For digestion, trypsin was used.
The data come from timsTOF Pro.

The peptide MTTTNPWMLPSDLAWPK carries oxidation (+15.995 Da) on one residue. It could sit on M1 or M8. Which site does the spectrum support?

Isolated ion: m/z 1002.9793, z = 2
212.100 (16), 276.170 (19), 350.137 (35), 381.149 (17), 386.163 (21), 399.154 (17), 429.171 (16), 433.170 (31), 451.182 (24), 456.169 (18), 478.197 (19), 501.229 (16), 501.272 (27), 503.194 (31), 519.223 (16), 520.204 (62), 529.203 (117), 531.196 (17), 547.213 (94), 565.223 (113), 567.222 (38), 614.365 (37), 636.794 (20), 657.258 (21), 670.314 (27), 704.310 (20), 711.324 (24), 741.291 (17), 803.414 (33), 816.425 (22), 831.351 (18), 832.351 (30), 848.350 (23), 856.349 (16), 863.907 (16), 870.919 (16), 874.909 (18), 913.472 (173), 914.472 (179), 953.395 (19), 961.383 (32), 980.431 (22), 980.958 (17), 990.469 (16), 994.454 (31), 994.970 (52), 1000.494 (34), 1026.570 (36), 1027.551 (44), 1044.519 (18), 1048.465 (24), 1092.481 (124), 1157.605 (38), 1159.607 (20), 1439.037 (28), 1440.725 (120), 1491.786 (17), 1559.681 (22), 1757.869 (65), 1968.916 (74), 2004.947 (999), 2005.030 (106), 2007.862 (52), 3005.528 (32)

The modified site is M1, giving M[Oxidation]TTTNPWMLPSDLAWPK. The modification must be on M1, not on M8, to fit b5 at 565.223, y10 at 1157.605 and y12 at 1440.725.

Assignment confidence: secure
Peak labels: b3 (350.137), b4-H2O (433.170), b4 (451.182), b5-CH4SO (501.229), y4 (501.272), b5-H2O (547.213), b5 (565.223), y5 (614.365), internal PSDLAW (670.314), y7 (816.425), b7 (848.350), y8 (913.472), y8+i (914.472), b8-H2O (961.383), prec-NH3^2 (994.454), y9 (1026.570), b9 (1092.481), y10 (1157.605), y12 (1440.725), prec (2004.947)